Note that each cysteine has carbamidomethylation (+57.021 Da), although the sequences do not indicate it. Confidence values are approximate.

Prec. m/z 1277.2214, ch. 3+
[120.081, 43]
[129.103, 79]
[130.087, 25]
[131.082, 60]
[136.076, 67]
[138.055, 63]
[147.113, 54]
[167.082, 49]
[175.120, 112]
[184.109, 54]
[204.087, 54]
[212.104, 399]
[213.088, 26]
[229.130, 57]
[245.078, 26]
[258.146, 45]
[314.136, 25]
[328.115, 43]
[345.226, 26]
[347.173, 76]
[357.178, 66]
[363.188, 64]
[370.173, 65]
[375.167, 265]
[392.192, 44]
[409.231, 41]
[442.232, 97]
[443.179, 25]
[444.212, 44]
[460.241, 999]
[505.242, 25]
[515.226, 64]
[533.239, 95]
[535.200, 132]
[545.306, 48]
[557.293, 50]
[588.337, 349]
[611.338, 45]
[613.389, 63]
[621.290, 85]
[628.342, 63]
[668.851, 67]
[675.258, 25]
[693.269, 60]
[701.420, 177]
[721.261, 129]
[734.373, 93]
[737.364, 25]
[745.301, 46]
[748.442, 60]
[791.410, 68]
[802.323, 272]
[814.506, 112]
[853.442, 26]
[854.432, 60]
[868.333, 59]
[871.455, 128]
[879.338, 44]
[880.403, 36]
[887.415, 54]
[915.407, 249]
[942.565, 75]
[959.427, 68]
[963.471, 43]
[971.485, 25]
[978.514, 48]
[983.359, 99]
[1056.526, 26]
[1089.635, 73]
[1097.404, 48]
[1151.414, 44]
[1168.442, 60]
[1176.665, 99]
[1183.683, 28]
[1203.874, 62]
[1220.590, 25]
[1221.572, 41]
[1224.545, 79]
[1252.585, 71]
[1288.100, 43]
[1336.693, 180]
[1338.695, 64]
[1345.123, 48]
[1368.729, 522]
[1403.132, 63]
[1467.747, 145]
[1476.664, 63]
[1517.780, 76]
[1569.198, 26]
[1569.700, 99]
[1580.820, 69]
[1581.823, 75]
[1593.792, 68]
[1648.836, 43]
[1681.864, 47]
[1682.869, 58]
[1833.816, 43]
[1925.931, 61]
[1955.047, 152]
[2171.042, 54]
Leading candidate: SAPNYCGEFDNAGGMM[Oxidation]SVDETLMCSFQILKPSEK - 50% or SAPNYCGEFDNAGGM[Oxidation]MSVDETLMCSFQILKPSEK - 45%
Species: Homo sapiens
Peak identities (top candidate): 147.11 y1; 363.19 y3; 460.24 y4; 588.34 y5; 701.42 y6; 814.51 y7; 942.57 y8; 1089.64 y9; 1176.67 y10; 1336.69 y11; 668.85 y11(2+); 1467.75 y12; 734.37 y12(2+); 1580.82 y13; 1681.86 y14; 1925.93 y16; 963.47 y16(2+); 1056.53 y18(2+); 1252.59 y22(2+); 1288.10 y23(2+); 1345.12 y24(2+); 1569.20 y28(2+); 370.17 b4; 533.24 b5; 693.27 b6; 879.34 b8; 129.10 y1-H2O; 130.09 y1-NH3; 258.15 y2-H2O; 442.23 y4-H2O; 1220.59 y22-CH4SO(2+); 515.23 b5-H2O; 675.26 b6-H2O; 131.08 a2; 505.24 a5; 184.11 internal PN-CO; 212.10 internal PN; 245.08 internal DE; 314.14 internal PSE; 375.17 internal PNY; 535.20 internal PNYC; 721.26 internal PNYCGE; 120.08 imm(F); 136.08 imm(Y); 1581.82 y13+i; 1682.87 y14+i

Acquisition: Biological source: Homo sapiens. The sample: material: bladder tissue; method: LC-MS/MS, Q Exactive HF. Tandem mass spectra were obtained by HCD.